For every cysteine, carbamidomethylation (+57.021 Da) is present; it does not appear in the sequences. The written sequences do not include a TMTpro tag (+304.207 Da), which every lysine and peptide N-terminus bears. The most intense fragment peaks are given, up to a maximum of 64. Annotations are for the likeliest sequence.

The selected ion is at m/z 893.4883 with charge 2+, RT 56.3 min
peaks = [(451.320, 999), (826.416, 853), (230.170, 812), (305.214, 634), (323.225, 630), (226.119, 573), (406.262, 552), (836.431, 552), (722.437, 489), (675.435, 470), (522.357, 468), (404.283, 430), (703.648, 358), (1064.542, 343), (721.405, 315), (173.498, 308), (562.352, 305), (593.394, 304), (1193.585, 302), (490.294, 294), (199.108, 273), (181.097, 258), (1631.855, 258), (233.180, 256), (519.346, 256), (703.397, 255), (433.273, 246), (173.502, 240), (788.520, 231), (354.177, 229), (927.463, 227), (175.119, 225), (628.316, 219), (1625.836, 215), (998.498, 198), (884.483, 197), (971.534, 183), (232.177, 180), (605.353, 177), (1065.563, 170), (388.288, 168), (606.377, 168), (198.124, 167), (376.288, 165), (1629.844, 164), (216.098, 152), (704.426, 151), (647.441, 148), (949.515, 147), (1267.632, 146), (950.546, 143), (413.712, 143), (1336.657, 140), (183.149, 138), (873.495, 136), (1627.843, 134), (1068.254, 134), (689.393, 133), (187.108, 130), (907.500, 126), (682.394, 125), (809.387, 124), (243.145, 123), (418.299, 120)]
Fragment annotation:
ion	m/z
y1 +K	451.320
y2 +A	522.357
y3 +A	593.394
y4 +E	722.437
y6 +LD	950.546
y9 +SDD	1267.632
b1 +T	406.262
b2 +L	519.346
b3 +S	606.377
b4 +D	721.405
b5 +D	836.431
b6 +L	949.515
b7 +D	1064.542
b8 +E	1193.585
y4-H2O	704.426
b4-H2O	703.397
precursor-H2O 2+	884.483
whole tag	305.214
Top hit: TLSDDLDEAAK
Confidence: very high
Mods: only the fixed ones | Calculated mass: 1784.9653 Da | Error: -1.8 ppm | Share of listed intensity explained: 36% | Backbone bonds with an ion: 10 of 10 | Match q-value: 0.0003 | Order taken from the database: none

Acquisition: Material from Rattus norvegicus was analysed. The sample: material: whole brain. Protease for the digest: trypsin. Mass spectrometer: Orbitrap Fusion. Fragmentation method: HCD.